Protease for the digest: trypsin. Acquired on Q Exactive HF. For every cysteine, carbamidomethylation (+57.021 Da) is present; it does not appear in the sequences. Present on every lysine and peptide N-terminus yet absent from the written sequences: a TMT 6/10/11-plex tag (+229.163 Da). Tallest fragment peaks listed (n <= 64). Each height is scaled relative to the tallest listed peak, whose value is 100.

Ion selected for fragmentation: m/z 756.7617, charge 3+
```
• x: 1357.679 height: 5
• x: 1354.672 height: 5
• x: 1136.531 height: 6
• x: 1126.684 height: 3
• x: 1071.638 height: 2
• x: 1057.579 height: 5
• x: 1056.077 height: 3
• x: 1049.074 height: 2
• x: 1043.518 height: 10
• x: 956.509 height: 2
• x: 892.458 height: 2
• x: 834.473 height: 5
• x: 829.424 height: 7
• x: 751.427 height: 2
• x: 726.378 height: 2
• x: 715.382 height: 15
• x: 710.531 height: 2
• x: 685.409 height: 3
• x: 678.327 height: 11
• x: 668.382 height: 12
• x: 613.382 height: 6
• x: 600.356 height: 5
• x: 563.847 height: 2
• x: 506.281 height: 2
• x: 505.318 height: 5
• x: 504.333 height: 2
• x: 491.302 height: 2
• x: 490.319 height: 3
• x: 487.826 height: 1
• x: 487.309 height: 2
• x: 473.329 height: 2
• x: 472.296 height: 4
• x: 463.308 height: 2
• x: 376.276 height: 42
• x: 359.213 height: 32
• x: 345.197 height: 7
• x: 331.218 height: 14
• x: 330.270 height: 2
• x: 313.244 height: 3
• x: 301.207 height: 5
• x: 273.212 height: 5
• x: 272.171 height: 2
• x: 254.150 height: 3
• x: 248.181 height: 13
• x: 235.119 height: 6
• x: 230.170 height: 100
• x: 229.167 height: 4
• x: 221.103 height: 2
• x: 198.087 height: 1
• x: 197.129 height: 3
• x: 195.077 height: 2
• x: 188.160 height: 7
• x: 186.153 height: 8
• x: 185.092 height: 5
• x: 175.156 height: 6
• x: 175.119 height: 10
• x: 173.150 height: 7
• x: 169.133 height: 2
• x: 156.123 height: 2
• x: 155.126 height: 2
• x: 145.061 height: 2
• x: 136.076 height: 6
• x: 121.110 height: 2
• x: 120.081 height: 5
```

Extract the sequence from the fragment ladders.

With m/z 756.7617 and charge 3+, the precursor has a neutral mass of 2267.263 Da.

y ladder, read from the C-terminal end, beginning with water plus a proton (19.018):
y1 376.276: +357.258 = K(+229.16)
y2 505.318: +129.042 = E
y3 668.382: +163.064 = Y
y5 1126.684: +458.302 = a mass that would fit K(+229.16) + T
From the last y ion to the whole peptide (MH+): 1141.59 = residues not identified by this step

The b ions, taken from the N-terminus, build up from a proton (1.007):
b1 359.213: +358.206 = E with the terminal +229.16
b2 472.296: +113.083 = L/I
b3 600.356: +128.060 = Q
b4 715.382: +115.026 = D
b5 829.424: +114.042 = N
b7 1043.518: +214.094 = a mass that would fit D + V

Given the precursor mass, the b ion at 1043.518 and the y ion at 1126.684 break bonds that are 99.08 apart: V

Putting the steps together: ELQDN[214.094 Da]V[458.302 Da]YEK. This is not a full sequence. Mass does not tell L from I, so L stands for either.

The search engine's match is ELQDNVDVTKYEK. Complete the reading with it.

The gap of 214.094 is VD, calculated 214.095.
The gap of 458.302 is TK(+229.16), calculated 458.306.
Its calculated mass is 2267.262 Da, and the precursor gives 2267.263.

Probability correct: 0.99
What each peak is: 376.28 y(1); 505.32 y(2); 668.38 y(3); 1126.68 y(5); 563.85 y(5)++; 613.38 y(6)++; 359.21 b(1); 472.30 b(2); 600.36 b(3); 715.38 b(4); 829.42 b(5); 1043.52 b(7); 487.31 y(2)-H2O; 331.22 a(1); 136.08 immonium Y; 230.17 intact tag